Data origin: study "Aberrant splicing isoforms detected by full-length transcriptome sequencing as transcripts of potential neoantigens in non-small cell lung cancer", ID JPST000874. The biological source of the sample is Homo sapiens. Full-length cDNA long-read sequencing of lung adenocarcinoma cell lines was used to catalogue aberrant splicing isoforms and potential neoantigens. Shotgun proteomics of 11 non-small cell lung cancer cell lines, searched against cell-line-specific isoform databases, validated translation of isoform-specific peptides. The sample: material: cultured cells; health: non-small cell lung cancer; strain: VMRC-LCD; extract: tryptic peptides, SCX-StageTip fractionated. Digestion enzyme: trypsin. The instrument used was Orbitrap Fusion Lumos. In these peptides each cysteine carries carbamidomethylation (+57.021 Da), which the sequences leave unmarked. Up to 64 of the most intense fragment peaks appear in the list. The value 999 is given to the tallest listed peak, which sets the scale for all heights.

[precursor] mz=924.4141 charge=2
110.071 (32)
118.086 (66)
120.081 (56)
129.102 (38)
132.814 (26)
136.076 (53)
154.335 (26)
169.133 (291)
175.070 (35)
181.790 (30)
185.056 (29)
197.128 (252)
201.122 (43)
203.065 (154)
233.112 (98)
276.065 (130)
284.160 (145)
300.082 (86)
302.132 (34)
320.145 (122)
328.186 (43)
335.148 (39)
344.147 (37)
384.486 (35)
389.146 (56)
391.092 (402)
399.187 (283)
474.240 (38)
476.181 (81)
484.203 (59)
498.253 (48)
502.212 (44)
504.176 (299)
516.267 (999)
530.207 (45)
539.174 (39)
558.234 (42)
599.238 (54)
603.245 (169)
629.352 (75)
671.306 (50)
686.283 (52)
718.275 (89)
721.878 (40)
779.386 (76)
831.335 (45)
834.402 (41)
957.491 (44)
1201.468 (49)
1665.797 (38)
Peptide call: DCDLVDLDDASLPVSDV (very high, 99%)
Modified residues: only the fixed ones
Error: -0.3 ppm
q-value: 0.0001
Peak labels:
110.071 (32) <unassigned>
118.086 (66) <y_1>
120.081 (56) <unassigned>
129.102 (38) <unassigned>
132.814 (26) <unassigned>
136.076 (53) <unassigned>
154.335 (26) <unassigned>
169.133 (291) <int PV-28>
175.070 (35) <int SD-28>
181.790 (30) <unassigned>
185.056 (29) <int SD-18>
197.128 (252) <int PV>
201.122 (43) <int SL>
203.065 (154) <int SD>
233.112 (98) <y_2>
276.065 (130) <b_2>
284.160 (145) <int PVS>
300.082 (86) <unassigned>
302.132 (34) <y_3-18>
320.145 (122) <y_3>
328.186 (43) <int DLV>
335.148 (39) <unassigned>
344.147 (37) <int DLD>
384.486 (35) <unassigned>
389.146 (56) <int CDL>
391.092 (402) <b_3>
399.187 (283) <int PVSD>
474.240 (38) <unassigned>
476.181 (81) <a_4>
484.203 (59) <unassigned>
498.253 (48) <y_5-18>
502.212 (44) <unassigned>
504.176 (299) <b_4>
516.267 (999) <y_5>
530.207 (45) <unassigned>
539.174 (39) <unassigned>
558.234 (42) <unassigned>
599.238 (54) <unassigned>
603.245 (169) <b_5>
629.352 (75) <y_6>
671.306 (50) <unassigned>
686.283 (52) <unassigned>
718.275 (89) <b_6>
721.878 (40) <unassigned>
779.386 (76) <unassigned>
831.335 (45) <unassigned>
834.402 (41) <unassigned>
957.491 (44) <unassigned>
1201.468 (49) <b_11-18>
1665.797 (38) <unassigned>